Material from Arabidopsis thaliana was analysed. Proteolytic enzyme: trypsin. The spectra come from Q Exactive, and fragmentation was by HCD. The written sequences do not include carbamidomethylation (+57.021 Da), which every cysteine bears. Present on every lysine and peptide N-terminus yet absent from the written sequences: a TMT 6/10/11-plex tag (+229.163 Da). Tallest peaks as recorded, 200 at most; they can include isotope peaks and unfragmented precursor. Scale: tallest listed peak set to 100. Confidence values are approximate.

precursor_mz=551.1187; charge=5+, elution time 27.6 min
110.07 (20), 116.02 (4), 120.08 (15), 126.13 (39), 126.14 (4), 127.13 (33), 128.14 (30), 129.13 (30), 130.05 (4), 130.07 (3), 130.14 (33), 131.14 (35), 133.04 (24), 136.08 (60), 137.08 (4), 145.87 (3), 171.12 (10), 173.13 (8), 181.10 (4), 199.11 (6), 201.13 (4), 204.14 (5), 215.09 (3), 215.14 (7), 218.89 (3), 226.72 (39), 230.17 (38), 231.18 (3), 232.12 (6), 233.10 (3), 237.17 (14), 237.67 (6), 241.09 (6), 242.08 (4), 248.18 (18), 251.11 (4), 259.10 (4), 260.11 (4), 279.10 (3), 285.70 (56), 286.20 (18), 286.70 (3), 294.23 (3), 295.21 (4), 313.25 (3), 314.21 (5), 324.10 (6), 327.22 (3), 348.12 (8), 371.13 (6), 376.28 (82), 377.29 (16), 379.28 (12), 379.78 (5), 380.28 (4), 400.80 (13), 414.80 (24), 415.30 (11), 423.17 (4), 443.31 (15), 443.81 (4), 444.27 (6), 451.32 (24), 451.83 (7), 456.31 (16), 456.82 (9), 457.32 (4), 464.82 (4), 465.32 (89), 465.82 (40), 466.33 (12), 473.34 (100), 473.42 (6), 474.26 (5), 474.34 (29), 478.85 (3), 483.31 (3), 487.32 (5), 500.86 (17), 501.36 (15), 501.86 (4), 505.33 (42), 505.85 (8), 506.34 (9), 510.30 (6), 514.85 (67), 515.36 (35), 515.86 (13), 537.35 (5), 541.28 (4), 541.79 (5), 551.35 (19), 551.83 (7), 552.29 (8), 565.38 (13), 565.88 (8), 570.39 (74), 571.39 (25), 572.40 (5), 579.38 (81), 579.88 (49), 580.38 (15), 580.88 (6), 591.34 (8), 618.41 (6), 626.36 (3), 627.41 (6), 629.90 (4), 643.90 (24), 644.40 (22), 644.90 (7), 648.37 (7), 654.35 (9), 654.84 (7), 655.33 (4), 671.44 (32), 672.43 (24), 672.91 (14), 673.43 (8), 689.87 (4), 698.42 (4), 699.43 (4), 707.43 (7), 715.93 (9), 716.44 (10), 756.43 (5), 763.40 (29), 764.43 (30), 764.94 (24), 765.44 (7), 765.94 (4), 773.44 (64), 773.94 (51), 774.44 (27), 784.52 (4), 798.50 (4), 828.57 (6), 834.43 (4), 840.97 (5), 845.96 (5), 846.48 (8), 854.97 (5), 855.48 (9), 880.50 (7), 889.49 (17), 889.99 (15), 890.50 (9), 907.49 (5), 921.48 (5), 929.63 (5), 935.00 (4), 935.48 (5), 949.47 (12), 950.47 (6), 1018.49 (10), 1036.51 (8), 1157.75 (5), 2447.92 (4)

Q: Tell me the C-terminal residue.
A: Residue: lysine (K).

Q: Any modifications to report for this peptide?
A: No, none to report.

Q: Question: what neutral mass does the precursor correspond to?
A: Subtract 1.00728 from the m/z and multiply the result by 5: 2750.557 Da.

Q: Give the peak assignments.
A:
- 126.13: reporter
- 127.13: reporter
- 128.14: reporter
- 129.13: reporter
- 130.14: reporter
- 131.14: reporter
- 133.04: imm(C(cam))
- 136.08: imm(Y)
- 137.08: imm(Y) isotope
- 171.12: int LG
- 173.13: int TV-CO
- 181.10: int TP-H2O
- 199.11: int TP
- 201.13: int TV
- 215.14: int IT
- 230.17: intact tag
- 231.18: intact tag isotope
- 232.12: int CV-CO
- 237.17: y2++
- 237.67: y2++ isotope
- 241.09: int EE-H2O
- 251.11: int DY-CO
- 259.10: int EE
- 260.11: int CV
- 279.10: int DY
- 285.70: y3++
- 286.20: y3++ isotope
- 286.70: y3++ 2nd isotope
- 294.23: b1++
- 324.10: int YC
- 327.22: y4-H2O++
- 376.28: y1
- 377.29: y1 isotope
- 379.28: b3++
- 379.78: b3++ isotope
- 380.28: b3++ 2nd isotope
- 414.80: b4++
- 415.30: b4++ isotope
- 456.31: y2-NH3
- 457.32: y2-NH3 isotope
- 465.32: b5++
- 465.82: b5++ isotope
- 466.33: b5++ 2nd isotope
- 473.34: y2
- 474.34: y2 isotope
- 505.85: b6-H2O++
- 514.85: b6++
- 515.36: b6++ isotope
- 515.86: b6++ 2nd isotope
- 570.39: y3
- 571.39: y3 isotope
- 572.40: y3 2nd isotope
- 579.38: b7++
- 579.88: b7++ isotope
- 580.38: b7++ 2nd isotope
- 580.88: b7++ 3rd isotope
- 643.90: b8++
- 644.40: b8++ isotope
- 644.90: b8++ 2nd isotope
- 671.44: y4
- 715.93: b10++
- 716.44: b10++ isotope
- 764.43: b11-H2O++
- 764.94: b11-H2O++ isotope
- 765.44: b11-H2O++ 2nd isotope
- 765.94: b11-H2O++ 3rd isotope
- 773.44: b11++
- 773.94: b11++ isotope
- 774.44: b11++ 2nd isotope
- 784.52: y5
- 845.96: b12-H2O++
- 846.48: b12-H2O++ isotope
- 854.97: b12++
- 855.48: b12++ isotope
- 929.63: b5
- 935.00: b13++
- 1157.75: b7

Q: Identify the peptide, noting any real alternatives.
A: KLGATVEEGSDYCVITPPK
Probability: 0.99

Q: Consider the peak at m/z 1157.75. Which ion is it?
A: Peak at m/z 1157.75, assigned b7: the first 7 residues (KLGATVE), charge 1+.

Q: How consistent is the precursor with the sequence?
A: The theoretical m/z is 551.1099, which gives an error of +15.9 ppm.